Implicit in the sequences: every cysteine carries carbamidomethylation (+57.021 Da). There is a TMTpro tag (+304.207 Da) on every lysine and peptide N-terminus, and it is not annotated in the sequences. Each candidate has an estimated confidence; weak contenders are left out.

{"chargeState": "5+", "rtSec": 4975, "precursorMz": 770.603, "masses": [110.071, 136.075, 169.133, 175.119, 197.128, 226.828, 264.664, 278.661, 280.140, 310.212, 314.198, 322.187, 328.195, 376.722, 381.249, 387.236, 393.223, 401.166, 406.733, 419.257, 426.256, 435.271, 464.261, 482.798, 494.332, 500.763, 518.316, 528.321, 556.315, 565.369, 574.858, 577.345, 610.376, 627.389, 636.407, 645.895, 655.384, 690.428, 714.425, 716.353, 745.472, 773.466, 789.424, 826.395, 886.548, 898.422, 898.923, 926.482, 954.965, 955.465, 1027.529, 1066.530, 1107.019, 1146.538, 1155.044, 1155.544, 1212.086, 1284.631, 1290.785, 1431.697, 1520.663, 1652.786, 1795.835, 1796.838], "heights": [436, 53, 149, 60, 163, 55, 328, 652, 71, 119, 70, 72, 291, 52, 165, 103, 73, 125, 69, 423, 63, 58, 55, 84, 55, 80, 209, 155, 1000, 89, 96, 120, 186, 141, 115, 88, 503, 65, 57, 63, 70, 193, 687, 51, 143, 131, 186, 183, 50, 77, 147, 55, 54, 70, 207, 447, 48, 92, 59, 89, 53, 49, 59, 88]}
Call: NHVPVLAIAAHIPSSEIGSGYFQETHPQELFR
Certainty: 99%
Modified residues: only the fixed ones; Share of listed intensity explained: 83%; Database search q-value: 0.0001; Observed mass: 3847.979 Da; Order taken from the database: P13-E16, G18-S19, G20-Y21, Q23-E24, P27-E29
Fragment assignments: immonium H 110.071, immonium Y 136.075, int(VP-CO) 169.133, y1 175.119, int(VP) 197.128, b2 2+ 278.661, int(AAH) 280.140, int(PVL) 310.212, y2 322.187, b3 2+ 328.195, b4 2+ 376.722, int(PVLA) 381.249, int(IAAH) 393.223, int(PSSE) 401.166, b1 419.257, b5 2+ 426.256, y3 435.271, b6 2+ 482.798, int(PVLAI) 494.332, b7 2+ 518.316, a2 528.321, b2 556.315, int(PVLAIA) 565.369, b8 2+ 574.858, b9 2+ 610.376, a3 627.389, b10 2+ 645.895, b3 655.384, b11 2+ 714.425, y11 2+ 716.353, y6 789.424, y13 2+ 826.395, y15 2+ 898.422, y15 2+ isotope 898.923, y7 926.482, y16 2+ 954.965, y16 2+ isotope 955.465, y8 1027.529, y20-NH3 2+ 1146.538, y20 2+ 1155.044, y20 2+ isotope 1155.544, y10 1284.631, b10 1290.785, y11 1431.697, y15 1795.835, y15 isotope 1796.838

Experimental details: Enzyme used for proteolysis: trypsin. For these measurements the instrument was Orbitrap Fusion Lumos.